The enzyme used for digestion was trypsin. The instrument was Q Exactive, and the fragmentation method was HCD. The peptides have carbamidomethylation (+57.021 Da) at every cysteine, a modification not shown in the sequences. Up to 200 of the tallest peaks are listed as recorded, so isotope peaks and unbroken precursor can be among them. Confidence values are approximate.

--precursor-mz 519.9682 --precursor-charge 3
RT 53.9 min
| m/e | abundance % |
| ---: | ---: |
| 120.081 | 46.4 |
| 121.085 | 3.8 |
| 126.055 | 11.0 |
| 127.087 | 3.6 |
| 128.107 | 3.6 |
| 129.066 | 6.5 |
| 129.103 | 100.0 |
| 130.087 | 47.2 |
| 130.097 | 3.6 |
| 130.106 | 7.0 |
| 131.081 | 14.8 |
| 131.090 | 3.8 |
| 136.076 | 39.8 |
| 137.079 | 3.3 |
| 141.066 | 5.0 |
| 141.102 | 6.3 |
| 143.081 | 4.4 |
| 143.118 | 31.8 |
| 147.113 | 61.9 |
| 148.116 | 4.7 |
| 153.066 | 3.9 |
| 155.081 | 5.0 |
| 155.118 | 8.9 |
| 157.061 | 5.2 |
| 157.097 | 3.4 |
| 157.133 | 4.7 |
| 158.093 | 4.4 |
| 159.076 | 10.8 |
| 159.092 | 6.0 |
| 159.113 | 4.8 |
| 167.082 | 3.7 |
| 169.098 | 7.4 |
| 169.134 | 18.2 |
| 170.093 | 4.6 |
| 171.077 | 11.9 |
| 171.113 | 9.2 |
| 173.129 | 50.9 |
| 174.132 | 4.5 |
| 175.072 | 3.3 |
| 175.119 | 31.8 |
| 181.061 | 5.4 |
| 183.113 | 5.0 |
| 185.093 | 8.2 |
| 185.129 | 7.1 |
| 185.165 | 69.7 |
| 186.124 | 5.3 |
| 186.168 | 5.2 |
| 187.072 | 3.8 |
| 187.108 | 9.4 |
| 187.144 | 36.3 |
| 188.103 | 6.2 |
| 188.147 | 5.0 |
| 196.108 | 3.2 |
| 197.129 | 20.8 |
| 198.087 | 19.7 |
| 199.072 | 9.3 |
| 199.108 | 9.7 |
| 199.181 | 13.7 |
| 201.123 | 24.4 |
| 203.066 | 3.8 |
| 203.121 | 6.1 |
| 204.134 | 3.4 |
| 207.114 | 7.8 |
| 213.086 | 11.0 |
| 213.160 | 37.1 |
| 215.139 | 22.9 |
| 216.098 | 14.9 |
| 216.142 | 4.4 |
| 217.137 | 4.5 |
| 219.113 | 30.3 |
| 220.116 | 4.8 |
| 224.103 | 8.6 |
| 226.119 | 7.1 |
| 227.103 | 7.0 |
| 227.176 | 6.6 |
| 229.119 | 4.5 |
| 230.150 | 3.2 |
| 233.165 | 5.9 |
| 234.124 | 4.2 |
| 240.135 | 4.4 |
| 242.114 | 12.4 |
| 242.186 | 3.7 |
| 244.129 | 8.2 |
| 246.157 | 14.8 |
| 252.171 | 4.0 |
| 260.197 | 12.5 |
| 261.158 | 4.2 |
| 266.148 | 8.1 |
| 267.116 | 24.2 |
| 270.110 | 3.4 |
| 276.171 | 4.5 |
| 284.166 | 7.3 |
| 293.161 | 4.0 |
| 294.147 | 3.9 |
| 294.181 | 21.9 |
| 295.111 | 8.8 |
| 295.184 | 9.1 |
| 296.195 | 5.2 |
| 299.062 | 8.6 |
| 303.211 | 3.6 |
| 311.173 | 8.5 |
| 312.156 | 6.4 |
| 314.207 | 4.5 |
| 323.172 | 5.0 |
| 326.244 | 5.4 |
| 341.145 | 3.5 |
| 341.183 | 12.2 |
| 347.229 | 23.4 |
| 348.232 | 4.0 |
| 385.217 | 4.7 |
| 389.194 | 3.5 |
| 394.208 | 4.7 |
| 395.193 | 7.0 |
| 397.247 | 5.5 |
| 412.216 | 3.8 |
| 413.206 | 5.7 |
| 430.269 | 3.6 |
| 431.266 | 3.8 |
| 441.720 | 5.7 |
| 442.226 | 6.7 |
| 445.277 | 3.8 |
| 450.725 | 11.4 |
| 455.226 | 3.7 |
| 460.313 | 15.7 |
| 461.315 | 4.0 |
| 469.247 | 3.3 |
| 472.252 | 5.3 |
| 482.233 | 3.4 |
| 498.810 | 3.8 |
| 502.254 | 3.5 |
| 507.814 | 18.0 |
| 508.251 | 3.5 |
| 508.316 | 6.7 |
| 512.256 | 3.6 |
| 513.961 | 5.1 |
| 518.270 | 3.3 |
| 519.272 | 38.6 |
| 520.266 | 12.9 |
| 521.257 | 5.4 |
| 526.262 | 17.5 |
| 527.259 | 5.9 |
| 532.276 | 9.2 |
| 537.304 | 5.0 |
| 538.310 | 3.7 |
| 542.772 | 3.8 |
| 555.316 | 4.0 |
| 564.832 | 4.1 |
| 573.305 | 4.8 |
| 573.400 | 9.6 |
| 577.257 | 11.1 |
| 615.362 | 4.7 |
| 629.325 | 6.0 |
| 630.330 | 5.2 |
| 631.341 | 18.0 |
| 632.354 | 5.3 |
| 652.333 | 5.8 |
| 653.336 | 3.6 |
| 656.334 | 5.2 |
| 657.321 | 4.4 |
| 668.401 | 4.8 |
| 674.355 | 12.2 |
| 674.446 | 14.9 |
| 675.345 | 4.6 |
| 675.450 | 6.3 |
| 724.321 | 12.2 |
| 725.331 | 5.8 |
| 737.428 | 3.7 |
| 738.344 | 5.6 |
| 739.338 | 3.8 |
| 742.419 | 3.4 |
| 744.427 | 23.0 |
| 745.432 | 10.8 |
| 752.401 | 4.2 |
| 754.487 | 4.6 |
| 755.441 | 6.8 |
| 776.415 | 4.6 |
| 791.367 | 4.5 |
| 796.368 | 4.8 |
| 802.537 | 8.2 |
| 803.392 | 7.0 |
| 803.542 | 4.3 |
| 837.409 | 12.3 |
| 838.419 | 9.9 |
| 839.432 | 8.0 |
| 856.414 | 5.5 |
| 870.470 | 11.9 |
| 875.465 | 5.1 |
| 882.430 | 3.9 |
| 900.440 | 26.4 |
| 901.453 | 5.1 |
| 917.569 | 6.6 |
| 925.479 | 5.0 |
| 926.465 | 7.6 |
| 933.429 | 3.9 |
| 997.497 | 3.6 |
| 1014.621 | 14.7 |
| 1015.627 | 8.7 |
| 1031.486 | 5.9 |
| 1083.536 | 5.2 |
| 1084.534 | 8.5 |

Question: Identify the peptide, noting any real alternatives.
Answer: QSITNPDKTIISIK 99%

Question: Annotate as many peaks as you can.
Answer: 129.103 y(1)-H2O, 130.087 y(1)-NH3, 130.106 y(1)-H2O M+1, 147.113 y(1), 148.116 y(1) M+1, 188.103 a(2), 198.087 b(2)-H2O, 199.072 b(2)-NH3, 216.098 b(2), 242.186 y(2)-H2O, 260.197 y(2), 296.195 int IIS-H2O, 311.173 b(3)-H2O, 312.156 b(3)-NH3, 314.207 int IIS, 341.183 int PDK, 347.229 y(3), 348.232 y(3) M+1, 412.216 b(4)-H2O, 413.206 b(4)-NH3, 455.226 int NPDK, 460.313 y(4), 461.315 y(4) M+1, 498.810 y(9)-H2O^2, 507.814 y(9)^2, 508.316 y(9)^2 M+1, 513.961 precursor-H2O^3, 526.262 b(5)-H2O, 555.316 int PDKTI, 564.832 y(10)^2, 573.400 y(5), 615.362 y(11)^2, 668.401 int PDKTII, 674.446 y(6), 675.450 y(6) M+1, 738.344 b(7)-H2O, 802.537 y(7), 803.542 y(7) M+1, 917.569 y(8), 1014.621 y(9), 1015.627 y(9) M+1

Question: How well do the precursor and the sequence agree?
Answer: Referenced to the computed m/z of 519.9664, the error is +3.5 ppm.